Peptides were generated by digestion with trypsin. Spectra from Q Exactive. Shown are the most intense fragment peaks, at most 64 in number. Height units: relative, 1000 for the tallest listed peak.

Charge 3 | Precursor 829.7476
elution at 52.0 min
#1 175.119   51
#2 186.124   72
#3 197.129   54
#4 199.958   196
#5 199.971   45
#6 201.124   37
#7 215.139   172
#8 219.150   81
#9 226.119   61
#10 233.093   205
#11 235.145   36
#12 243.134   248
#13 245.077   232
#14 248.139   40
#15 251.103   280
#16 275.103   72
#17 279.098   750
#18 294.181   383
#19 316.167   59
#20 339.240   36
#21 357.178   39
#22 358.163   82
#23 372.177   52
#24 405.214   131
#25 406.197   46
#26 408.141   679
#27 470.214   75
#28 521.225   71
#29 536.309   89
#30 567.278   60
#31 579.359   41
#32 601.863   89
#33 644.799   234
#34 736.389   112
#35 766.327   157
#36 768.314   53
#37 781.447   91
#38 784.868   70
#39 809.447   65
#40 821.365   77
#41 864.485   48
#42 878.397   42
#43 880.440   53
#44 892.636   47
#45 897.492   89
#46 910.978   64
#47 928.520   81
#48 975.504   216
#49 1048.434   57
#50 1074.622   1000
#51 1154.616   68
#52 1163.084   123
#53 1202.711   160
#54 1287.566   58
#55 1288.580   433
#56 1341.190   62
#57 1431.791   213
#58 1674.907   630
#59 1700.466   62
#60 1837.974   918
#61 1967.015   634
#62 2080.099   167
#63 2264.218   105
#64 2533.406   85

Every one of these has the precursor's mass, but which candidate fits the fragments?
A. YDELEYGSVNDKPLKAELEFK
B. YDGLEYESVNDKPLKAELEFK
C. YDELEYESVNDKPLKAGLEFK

Option A. The matched b and y ions number 16 for A, 10 for B and 9 for C.

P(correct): 99%
Ions assigned:
1074.622	y9
1837.974	y16
279.098	b2
408.141	b3
1967.015	y17
1674.907	y15
294.181	y2
251.103	a2
243.134	internal EL
245.077	internal DE
975.504	y17-NH3++
1431.791	y12
215.139	internal EL-CO
2080.099	y18
1202.711	y10
405.214	y3-H2O
736.389	y6
601.863	y10++
536.309	y4
358.163	internal DEL
521.225	b4
809.447	y14++
910.978	y16-NH3++
372.177	internal ELE
864.485	y7
406.197	y3-NH3
339.240	internal KPL